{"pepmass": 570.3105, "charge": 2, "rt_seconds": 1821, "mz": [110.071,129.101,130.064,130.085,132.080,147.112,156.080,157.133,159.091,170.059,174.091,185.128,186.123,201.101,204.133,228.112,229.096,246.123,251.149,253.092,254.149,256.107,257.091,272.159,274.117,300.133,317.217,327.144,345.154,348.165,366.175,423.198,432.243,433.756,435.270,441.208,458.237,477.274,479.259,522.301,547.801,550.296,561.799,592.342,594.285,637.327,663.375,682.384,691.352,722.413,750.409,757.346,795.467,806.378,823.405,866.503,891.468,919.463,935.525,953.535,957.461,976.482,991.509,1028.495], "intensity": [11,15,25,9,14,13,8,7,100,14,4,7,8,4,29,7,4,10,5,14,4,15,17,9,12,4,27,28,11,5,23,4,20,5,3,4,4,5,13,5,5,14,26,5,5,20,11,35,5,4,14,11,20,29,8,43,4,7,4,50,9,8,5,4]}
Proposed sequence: WSALLHDIGK - 99%
PTMs: none
Formula: C53H82N14O14
Share of listed intensity explained: 69%
Cleavages seen: 8 of 9
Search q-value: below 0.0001
From protein: Polynucleotide adenylyltransferase/metal dependent phosphohydrolase (Fjoh_4906, A5FA68)
Taxon: Flavobacterium johnsoniae
Residues the ladder does not order: L5-H6
Explained peaks: y1 +K 147.11; y2 +G 204.13; y3 +I 317.22; y4 +D 432.24; y6 +LH 682.38; y7 +L 795.47; y8 +A 866.50; y8++ 433.76; y9 +S 953.54; y9++ 477.27; b2 +WS 274.12; b3 +A 345.15; b4 +L 458.24; b7 +LHD 823.41; y1-H2O 129.10; y1-NH3 130.09; y2-H2O 186.12; y9-H2O 935.53; b2-H2O 256.11; b3-H2O 327.14; a2 246.12; parent-NH3++ 561.80; internal AL-CO 157.13; internal AL 185.13; internal LH 251.15; internal HD 253.09; internal SAL-H2O 254.15; internal SAL 272.16; internal LHD 366.18; internal HDIG 423.20; internal ALLH 435.27; internal LLHD 479.26; immonium H 110.07; immonium W 159.09

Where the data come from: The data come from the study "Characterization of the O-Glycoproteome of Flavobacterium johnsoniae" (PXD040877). The sample originates from Flavobacterium johnsoniae UW101. The sample: strain: UW101; material: soluble fraction; extract: SDS-PAGE gel bands, trypsin digest. Digest: trypsin. Instrument | Orbitrap Fusion Lumos.